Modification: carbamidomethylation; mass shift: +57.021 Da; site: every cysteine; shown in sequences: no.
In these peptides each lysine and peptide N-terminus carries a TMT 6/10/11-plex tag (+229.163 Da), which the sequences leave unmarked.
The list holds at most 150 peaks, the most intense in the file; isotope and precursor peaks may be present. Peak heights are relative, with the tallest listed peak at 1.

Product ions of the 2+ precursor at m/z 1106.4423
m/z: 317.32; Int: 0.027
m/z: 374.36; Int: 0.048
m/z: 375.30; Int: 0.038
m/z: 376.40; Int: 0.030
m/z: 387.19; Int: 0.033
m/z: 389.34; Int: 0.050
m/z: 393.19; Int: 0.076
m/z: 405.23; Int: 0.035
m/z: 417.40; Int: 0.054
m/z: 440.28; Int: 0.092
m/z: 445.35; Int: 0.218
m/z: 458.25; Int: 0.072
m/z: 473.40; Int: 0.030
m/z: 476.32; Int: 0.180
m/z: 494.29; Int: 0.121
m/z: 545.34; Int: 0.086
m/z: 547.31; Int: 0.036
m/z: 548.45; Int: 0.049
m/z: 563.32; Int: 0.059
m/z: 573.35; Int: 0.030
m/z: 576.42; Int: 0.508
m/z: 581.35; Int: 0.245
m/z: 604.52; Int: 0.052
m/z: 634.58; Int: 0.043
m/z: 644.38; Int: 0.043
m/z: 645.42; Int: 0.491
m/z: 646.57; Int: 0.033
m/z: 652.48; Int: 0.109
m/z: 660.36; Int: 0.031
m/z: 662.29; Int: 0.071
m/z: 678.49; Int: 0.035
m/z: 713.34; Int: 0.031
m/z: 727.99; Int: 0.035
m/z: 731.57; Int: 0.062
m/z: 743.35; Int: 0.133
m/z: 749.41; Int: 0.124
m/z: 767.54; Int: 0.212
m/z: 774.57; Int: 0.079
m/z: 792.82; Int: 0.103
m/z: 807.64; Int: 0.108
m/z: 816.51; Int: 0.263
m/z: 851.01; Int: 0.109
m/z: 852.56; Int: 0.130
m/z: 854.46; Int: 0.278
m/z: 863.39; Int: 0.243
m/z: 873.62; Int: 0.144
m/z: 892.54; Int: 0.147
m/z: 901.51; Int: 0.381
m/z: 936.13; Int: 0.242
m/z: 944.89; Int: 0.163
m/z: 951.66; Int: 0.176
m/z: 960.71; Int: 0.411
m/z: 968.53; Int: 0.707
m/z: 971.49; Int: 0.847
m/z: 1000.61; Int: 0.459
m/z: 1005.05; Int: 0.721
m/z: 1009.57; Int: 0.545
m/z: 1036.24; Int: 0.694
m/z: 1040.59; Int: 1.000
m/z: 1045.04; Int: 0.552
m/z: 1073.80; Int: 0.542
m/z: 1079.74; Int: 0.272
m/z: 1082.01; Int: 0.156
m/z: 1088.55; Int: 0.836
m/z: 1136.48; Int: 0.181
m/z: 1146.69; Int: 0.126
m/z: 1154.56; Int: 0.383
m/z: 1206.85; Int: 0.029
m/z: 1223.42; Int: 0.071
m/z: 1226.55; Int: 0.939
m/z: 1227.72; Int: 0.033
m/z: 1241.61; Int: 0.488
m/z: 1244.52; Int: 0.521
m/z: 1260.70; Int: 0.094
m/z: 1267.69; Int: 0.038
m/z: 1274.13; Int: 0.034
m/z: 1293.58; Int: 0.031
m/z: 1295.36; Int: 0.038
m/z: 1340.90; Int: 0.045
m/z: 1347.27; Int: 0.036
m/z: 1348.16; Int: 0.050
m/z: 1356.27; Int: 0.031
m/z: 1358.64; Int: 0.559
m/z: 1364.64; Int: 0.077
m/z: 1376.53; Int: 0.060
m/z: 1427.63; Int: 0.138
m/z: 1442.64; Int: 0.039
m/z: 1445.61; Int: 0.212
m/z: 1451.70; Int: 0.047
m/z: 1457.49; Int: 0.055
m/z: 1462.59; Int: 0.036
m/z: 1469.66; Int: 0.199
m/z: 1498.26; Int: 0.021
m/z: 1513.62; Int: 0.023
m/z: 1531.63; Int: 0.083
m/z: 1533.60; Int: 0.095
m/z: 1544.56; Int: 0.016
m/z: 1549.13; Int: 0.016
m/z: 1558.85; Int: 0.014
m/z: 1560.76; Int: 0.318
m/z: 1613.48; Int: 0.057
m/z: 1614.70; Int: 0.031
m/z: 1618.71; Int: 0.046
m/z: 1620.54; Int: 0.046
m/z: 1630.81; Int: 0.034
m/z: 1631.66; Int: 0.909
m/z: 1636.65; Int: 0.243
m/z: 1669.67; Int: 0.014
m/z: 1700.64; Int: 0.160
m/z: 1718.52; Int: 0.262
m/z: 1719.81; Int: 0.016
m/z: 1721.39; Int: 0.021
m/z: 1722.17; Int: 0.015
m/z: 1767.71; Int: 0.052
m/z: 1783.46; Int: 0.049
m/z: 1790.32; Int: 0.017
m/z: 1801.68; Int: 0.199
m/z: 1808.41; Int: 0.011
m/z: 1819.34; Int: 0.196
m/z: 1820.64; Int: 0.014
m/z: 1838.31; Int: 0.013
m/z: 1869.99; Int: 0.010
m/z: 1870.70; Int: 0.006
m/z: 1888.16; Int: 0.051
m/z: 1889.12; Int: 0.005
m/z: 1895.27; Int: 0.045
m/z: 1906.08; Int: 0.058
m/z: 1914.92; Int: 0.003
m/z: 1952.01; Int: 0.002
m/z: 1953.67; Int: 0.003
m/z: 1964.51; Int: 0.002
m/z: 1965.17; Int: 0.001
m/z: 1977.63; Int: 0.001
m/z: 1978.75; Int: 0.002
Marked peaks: 393.19 is y4+, 494.29 is y5+ +T, 581.35 is y6+ +S, 652.48 is y7+ +A, 767.54 is y8+ +D, 854.46 is y9+ +S, 968.53 is y10+ +N, 1154.56 is y11+ +W, 1241.61 is y12+ +S, 1469.66 is y14+ +PM, 1636.65 is y15+ +S(ph), 1767.71 is y16+ +M, 317.32 is b1+ +S, 374.36 is b2+ +G, 445.35 is b3+ +A, 576.42 is b4+ +M, 743.35 is b5+ +S(ph), 971.49 is b7+ +PM, 1244.52 is b9+ +SW, 1358.64 is b10+ +N, 1445.61 is b11+ +S, 1560.76 is b12+ +D, 1631.66 is b13+ +A, 476.32 is y5-H2O+, 563.32 is y6-H2O+, 749.41 is y8-H2O+, 1136.48 is y11-H2O+, 1451.70 is y14-H2O+, 1618.71 is y15-H2O+, 1669.67 is y16-H3PO4+, 645.42 is b5-H3PO4+, 873.62 is b7-H3PO4+, 1040.59 is b8-H2O+, 1146.69 is b9-H3PO4+, 1226.55 is b9-H2O+, 1260.70 is b10-H3PO4+, 1427.63 is b11-H2O+, 1462.59 is b12-H3PO4+, 417.40 is a3+, 548.45 is a4+, 646.57 is b5-H3PO4+ 13C, 1227.72 is b9-H2O+ 13C
Peptide: SGAMS(ph)PMSWNSDASTSEAS
Match confidence: firm, 99%
Modifications: phosphorylation on S5 | Chemical formula: C83[13C]4H136N22[15N]O38PS2 | Theoretical neutral mass: 2210.8700 Da | Precursor error: +0.0 ppm | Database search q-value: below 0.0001 | Precursor neutral mass: 2210.870 Da

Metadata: The sample was obtained from Homo sapiens. Recorded for this sample: strain: ALL-5 primary acute lymphoblastic leukemia cells; material: cells (G1 phase, elutriated); health: acute lymphoblastic leukemia; medium: Iscove's Modified Dulbecco's Medium with supplements; extract: phosphopeptide enriched (TiO2 and Fe-NTA). Protease for the digest: trypsin. MS/MS acquired on Orbitrap Fusion Lumos. Fragment m/z values are accurate only to about 0.5.